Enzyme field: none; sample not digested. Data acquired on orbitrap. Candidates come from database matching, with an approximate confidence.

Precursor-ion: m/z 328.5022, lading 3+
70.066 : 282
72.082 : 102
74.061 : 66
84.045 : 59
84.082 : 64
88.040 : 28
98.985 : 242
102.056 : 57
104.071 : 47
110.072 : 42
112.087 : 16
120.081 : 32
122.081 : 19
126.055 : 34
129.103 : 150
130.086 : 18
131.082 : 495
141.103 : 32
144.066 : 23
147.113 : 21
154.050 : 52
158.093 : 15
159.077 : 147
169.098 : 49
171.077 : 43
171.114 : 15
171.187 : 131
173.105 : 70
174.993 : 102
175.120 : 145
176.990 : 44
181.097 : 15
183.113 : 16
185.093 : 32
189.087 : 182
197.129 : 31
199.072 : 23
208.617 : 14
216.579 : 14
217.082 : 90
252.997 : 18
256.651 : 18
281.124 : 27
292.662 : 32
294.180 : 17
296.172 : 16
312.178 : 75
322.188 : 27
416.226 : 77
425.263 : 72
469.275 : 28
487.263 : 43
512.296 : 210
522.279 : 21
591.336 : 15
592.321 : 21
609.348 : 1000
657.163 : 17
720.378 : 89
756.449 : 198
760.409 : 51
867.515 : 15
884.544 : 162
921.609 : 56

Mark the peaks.
175.12 y(1); 312.18 y(2); 425.26 y(3); 512.30 y(4); 256.65 y(4)++; 609.35 y(5); 159.08 b(2); 158.09 y(1)-NH3; 591.34 y(5)-H2O; 592.32 y(5)-NH3; 296.17 y(5)-H2O++; 720.38 y(6)-H2O; 131.08 a(2); 185.09 int PS; 189.09 int SE-CO; 199.07 int SE-H2O; 217.08 int SE; 70.07 imm(P); 84.05 imm(E-H2O); 102.06 imm(E); 110.07 imm(H); 112.09 imm(R-NH3)

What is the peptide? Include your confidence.
SASEPSLHR
Est. probability: 99%

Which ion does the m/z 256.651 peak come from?
That's y(4)++ at m/z 256.651, in other words the last 4 residues (SLHR), charge 2+.

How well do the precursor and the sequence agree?
The deviation from the calculated m/z of 328.5017 is +1.6 ppm.